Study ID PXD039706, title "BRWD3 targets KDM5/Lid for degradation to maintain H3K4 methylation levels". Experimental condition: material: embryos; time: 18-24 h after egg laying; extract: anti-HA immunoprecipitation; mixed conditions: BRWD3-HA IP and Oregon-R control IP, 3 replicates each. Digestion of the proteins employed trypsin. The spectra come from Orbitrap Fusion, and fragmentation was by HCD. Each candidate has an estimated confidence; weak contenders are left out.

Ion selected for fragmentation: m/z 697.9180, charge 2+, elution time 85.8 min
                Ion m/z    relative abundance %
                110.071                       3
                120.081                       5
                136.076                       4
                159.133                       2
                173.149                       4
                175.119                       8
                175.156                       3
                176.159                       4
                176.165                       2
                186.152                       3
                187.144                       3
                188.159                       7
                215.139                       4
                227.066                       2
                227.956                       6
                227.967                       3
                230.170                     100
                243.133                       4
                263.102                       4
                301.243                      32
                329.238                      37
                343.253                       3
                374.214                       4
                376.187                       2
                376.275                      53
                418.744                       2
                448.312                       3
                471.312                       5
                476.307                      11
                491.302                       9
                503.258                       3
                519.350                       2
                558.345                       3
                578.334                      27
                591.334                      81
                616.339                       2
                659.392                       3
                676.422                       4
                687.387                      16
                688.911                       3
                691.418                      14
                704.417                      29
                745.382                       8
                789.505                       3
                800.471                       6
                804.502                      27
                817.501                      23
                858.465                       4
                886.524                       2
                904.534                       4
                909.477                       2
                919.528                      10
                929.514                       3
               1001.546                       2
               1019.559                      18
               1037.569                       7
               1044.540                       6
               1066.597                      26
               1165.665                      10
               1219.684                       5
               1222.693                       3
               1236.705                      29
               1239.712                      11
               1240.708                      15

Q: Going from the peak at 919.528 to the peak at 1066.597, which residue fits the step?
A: The distance between the peaks is 147.069, which fits the residue mass of phenylalanine (F), 147.068.

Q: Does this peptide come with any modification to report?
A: Yes. Modification entry: a TMT 6/10/11-plex tag on the N-terminus and a TMT 6/10/11-plex tag on K8.

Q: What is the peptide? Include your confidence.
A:
#1 [+229.1629]-VFDLLSDK[+229.1629]	99%

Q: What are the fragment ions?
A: 376.28 y1 +K[+229.1629] | 491.30 y2 +D | 578.33 y3 +S | 691.42 y4 +L | 804.50 y5 +L | 919.53 y6 +D | 1066.60 y7 +F | 329.24 b1 +[+229.1629]-V | 476.31 b2 +F | 591.33 b3 +D | 704.42 b4 +L | 817.50 b5 +L | 904.53 b6 +S | 1019.56 b7 +D | 886.52 b6-18 | 1001.55 b7-18 | 301.24 a1 | 448.31 a2 | 676.42 a4 | 789.51 a5 | 688.91 prec-18(2+) | 263.10 internal FD | 376.19 internal FDL | 120.08 imm(F) | 230.17 cleaved tag

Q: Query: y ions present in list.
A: y1, y2, y3, y4, y5, y6 and y7.

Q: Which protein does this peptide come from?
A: Kinesin-like protein Klp10A (Klp10A, Q960Z0), residues 429 to 436.